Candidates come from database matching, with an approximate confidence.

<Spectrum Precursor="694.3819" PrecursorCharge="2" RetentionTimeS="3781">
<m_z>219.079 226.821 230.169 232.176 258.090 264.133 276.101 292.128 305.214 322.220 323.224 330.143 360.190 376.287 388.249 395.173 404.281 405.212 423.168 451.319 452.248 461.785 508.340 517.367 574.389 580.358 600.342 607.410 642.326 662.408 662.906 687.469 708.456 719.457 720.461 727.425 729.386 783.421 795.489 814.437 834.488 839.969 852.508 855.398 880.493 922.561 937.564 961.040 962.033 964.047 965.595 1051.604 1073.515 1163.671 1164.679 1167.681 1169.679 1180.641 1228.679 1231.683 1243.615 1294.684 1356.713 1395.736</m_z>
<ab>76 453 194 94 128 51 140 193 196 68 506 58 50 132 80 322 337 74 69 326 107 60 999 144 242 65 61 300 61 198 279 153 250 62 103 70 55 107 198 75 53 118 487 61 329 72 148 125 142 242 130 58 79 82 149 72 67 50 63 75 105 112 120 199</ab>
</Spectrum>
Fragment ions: y1 451.319; y2 508.340; y3 607.410; y4 708.456; y5 795.489; y6 852.508; y7 965.595; y9 1169.679; b2 219.079; b3 276.101; b4 423.168; b3-H2O 258.090; a4 395.173; int. SGF 292.128; int. SGFL 405.212; cleaved tag 305.214
Peptide: MSGFLGSTVGK[TMTpro] (confidence 99%)
Modified residues: a TMTpro tag on K11; Intensity explained: 38%; Cleavages seen: 9 of 10; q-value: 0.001; Protein: Putative cytochrome B subunit (sdhC, Q6MRQ1); Protein positions: 1-11; Protein's organism: Bdellovibrio bacteriovorus; Stretches of unproven order: M1-S2

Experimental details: Proteins were cut into peptides with trypsin. Instrument: Orbitrap Fusion Lumos.